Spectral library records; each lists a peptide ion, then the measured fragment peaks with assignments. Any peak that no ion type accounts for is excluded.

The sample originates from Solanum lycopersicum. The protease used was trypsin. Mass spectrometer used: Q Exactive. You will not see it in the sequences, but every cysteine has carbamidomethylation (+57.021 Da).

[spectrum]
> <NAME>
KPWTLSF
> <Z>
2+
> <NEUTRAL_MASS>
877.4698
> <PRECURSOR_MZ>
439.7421
Product m/z INTENSITY   assignment
120.081     1000        imm(F)
159.092     110         imm(W)
166.086     670         y1
201.123     38          internal-LS
226.155     66          b2
235.108     34          y2-H2O
253.119     253         y2
256.144     33          internal-PW-CO
284.141     42          internal-PW
367.176     38          internal-PWT-H2O
385.188     61          internal-PWT
412.239     38          b3
495.274     36          b4-H2O
513.284     65          b4
608.355     56          b5-H2O
626.366     206         b5
695.390     49          b6-H2O
713.398     111         b6
Match confidence: 98%